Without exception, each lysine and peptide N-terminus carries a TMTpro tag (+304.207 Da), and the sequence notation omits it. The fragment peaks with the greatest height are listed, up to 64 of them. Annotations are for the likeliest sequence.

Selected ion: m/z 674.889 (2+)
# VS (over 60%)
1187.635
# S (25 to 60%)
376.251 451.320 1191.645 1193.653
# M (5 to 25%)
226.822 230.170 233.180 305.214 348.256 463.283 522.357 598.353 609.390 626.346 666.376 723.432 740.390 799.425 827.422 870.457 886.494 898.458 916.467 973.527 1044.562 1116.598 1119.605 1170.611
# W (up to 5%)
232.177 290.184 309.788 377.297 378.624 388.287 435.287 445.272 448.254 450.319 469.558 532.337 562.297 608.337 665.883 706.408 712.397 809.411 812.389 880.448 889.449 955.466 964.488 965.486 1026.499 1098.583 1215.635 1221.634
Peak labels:
mz,ion
451.32,y1 +K
522.36,y2 +A
609.39,y3 +S
723.43,y4 +N
886.49,y5 +Y
973.53,y6 +S
376.25,b1 +A
463.28,b2 +S
626.35,b3 +Y
740.39,b4 +N
827.42,b5 +S
898.46,b6 +A
706.41,y4-NH3
445.27,b2-H2O
608.34,b3-H2O
809.41,b5-H2O
880.45,b6-H2O
348.26,a1
435.29,a2
598.35,a3
712.40,a4
799.43,a5
665.88,precursor-H2O 2+
666.38,precursor-NH3 2+
305.21,cleaved tag
Top candidate: ASYNSAK, 0.99
Elemental formula: C47[13C]14H99N11[15N]4O18 | Bond coverage: 6 of 6 | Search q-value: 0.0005 | Source protein: Uncharacterized protein (Bd2483, Q6MKC1) | Location: 124-130 | Taxon: Bdellovibrio bacteriovorus | Residues the ladder does not order: none

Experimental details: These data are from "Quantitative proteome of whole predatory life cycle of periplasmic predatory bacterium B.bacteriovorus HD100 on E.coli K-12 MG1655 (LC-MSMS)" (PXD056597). The sample material stems from Bdellovibrio bacteriovorus HD100. The sample: strain: HD100 and K-12 MG1655; material: cell pellet; genotype: wild type; medium: Ca/HEPES buffer. Protein cleavage by trypsin. Mass spectrometer: Orbitrap Fusion Lumos.